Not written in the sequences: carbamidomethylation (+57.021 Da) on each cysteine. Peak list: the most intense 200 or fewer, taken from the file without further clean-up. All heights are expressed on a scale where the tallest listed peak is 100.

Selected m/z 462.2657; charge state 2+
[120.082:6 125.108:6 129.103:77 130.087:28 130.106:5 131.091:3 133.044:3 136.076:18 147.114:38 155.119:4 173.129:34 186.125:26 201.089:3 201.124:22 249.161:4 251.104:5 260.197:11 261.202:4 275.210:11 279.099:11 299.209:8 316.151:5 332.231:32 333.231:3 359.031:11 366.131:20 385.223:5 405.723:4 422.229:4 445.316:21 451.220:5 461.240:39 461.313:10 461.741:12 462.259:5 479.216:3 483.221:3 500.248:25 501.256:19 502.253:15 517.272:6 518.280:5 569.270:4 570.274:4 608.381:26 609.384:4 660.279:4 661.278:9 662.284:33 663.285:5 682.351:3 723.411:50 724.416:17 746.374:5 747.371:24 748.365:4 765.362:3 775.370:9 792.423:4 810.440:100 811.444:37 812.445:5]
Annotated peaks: 129.10 y1-H2O; 130.09 y1-NH3; 130.11 y1-H2O 13C; 131.09 y1-NH3 13C; 136.08 imm(Y); 147.11 y1; 173.13 a2; 186.13 int GK; 201.12 b2; 251.10 int DY-CO; 275.21 y2; 279.10 int DY; 299.21 int IGK; 316.15 b3; 332.23 y3; 333.23 y3 13C; 366.13 int SDY; 405.72 y7 2+; 445.32 y4; 451.22 a4; 479.22 b4; 608.38 y5; 609.38 y5 13C; 723.41 y6; 724.42 y6 13C; 792.42 y7-H2O; 810.44 y7; 811.44 y7 13C; 812.45 y7 13C2
First choice: LSDYIGKK - near certain, 99%
Modifications: none
Formula: C42H70N10O13
Theoretical neutral mass: 922.5124 Da
Precursor mass error: +4.8 ppm
Intensity explained: 67%
Backbone bonds with an ion: 7 of 7
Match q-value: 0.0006
From protein: 2-Cys peroxiredoxin BAS1, chloroplastic (BAS1, Q96291)

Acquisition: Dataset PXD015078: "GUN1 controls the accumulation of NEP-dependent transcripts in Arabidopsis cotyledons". Sample source (organism): Arabidopsis thaliana. Soluble protein extracts from 6-day-old seedlings grown on plates with or without the plastid translation inhibitor lincomycin were analysed by DDA proteomics to find chloroplast transit peptide fragments. Wild type and gun1 mutants were compared; the runs here are wild type (Col-0) only. Experimental condition: strain: Col-0; genotype: wild type; material: seedlings (cotyledons); treatment: lincomycin; time: 6 days after sowing; extract: soluble protein fraction. The proteins underwent trypsin digestion. Spectrometer: Q Exactive.